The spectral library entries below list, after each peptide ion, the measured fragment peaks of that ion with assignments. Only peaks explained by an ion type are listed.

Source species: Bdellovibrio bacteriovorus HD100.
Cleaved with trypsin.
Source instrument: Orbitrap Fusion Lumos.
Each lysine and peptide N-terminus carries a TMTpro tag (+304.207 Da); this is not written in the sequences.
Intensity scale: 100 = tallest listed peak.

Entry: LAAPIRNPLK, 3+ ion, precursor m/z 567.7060
305.2134 37 whole tag
331.2322 8 y3^2
390.3041 23 a1
418.2989 66 b1
451.3197 99 y1
463.8087 49 b6^2
466.3061 9 y5^2
489.3349 41 b2
520.8309 36 b7^2
560.3726 100 b3
564.4048 14 y2
625.8988 16 b9^2
642.4103 41 y9^2
661.4560 87 y3
1040.6451 8 b7
1141.7366 16 y7
1283.8080 16 y9
Confidence: 99%

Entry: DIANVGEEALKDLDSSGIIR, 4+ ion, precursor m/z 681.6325
175.1192 6 y1
305.2149 12 whole tag
316.1127 9 internal GEE
387.1490 5 internal GEEA
420.2401 15 b1
458.3066 6 y4
533.3241 34 b2
545.3442 5 y5
548.3350 8 internal KD
604.3622 46 b3
632.3732 41 y6
661.4183 12 internal LKD
704.4100 18 y10^2
718.4047 100 b4
732.4565 8 internal ALKD
747.3985 31 y7
760.9494 22 y11^2
796.4688 31 y12^2
817.4728 27 b5
851.9898 7 y13-18^2
860.4850 17 y8
874.4986 10 b6
925.5167 6 y14^2
954.0222 38 y15^2
975.5100 25 y9
Confidence: 99%

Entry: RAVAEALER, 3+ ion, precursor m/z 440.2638
175.1187 100 y1
231.1611 12 b1^2
287.1342 12 y2-17
304.1612 7 y2
305.2146 13 whole tag
307.7001 6 b3-17^2
343.2177 6 b4-17^2
416.2536 49 b5^2
417.2448 14 y3
451.7721 68 b6^2
488.2822 69 y4
508.3130 44 b7^2
515.3253 59 b2-17
614.3941 23 b3-17
617.3253 37 y5
670.3545 7 y6-18
685.4301 11 b4-17
688.3602 96 y6
787.4291 39 y7
831.5035 10 b5
858.4650 69 y8
874.5414 5 a6
902.5348 18 b6
Confidence: 99%

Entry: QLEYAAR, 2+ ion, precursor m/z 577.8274
229.1294 20 y2-17
246.1558 8 y2
300.1656 13 y3-17
305.2140 12 whole tag
317.1933 11 y3
405.2795 8 a1
406.1972 3 internal LEY
433.2727 45 b1
463.2311 9 y4-17
480.2556 77 y4
518.3605 3 a2
546.3562 29 b2
568.8242 6 precursor-18^2
569.3176 7 precursor-17^2
609.3007 12 y5
647.4058 9 a3
675.3994 100 b3
705.3574 4 y6-17
722.3831 27 y6
810.4650 11 a4
838.4620 44 b4
881.5043 4 a5
909.4999 36 b5
Confidence: 99%

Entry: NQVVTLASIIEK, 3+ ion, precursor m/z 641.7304
201.1227 8 internal VT
215.1387 13 internal TL
243.1334 4 internal IE
305.2134 10 whole tag
419.2566 8 b1
451.3186 81 y1
547.3141 83 b2
562.3505 15 y2-18
580.3613 99 y2
618.3892 7 a3
646.3826 88 b3
693.4450 100 y3
745.4500 56 b4
806.5273 11 y4
828.4872 56 b5-18
846.4975 57 b5
893.5593 19 y5
941.5779 5 b6-18
959.5814 12 b6
964.5966 7 y6
1030.6183 6 b7
1099.6394 34 b8-18
1117.6461 5 b8
Confidence: 99%